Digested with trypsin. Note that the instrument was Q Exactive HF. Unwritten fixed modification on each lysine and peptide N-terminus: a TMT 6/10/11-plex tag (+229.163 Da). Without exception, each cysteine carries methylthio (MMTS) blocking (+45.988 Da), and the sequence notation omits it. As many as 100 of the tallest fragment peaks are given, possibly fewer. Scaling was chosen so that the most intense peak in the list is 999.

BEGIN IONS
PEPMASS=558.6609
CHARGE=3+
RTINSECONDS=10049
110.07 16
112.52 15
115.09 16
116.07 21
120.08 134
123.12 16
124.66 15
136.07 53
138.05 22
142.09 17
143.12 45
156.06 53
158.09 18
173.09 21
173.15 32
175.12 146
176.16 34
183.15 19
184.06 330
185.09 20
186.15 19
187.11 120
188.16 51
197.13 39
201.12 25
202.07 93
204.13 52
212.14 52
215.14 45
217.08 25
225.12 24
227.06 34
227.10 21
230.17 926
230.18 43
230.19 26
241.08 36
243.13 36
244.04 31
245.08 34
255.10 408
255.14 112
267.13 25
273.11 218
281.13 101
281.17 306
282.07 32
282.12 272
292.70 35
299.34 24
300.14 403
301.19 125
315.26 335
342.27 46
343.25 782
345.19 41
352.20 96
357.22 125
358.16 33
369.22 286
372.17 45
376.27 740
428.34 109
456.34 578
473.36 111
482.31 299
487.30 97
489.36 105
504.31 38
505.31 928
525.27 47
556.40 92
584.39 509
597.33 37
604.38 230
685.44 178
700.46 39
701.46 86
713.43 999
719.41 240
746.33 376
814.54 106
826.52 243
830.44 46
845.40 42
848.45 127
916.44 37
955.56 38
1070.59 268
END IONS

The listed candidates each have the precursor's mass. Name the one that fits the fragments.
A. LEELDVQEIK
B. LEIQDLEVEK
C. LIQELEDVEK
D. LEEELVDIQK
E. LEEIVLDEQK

LIQELEDVEK, listed as C.

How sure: secure, 99%
Annotation:
ion	m/z
y1	376.27
y2	505.31
y3	604.38
y4	719.41
y5	848.45
b1	343.25
b2	456.34
b3	584.39
b4	713.43
b5	826.52
b6	955.56
b7	1070.59
y2-18	487.30
y5-18	830.44
a1	315.26
a2	428.34
a3	556.40
a4	685.44
internal EL-28	215.14
internal ED-28	217.08
internal EL-18	225.12
internal ED-18	227.06
internal EL	243.13
internal ED	245.08
internal LED	358.16
internal ELE	372.17
cleaved tag	230.17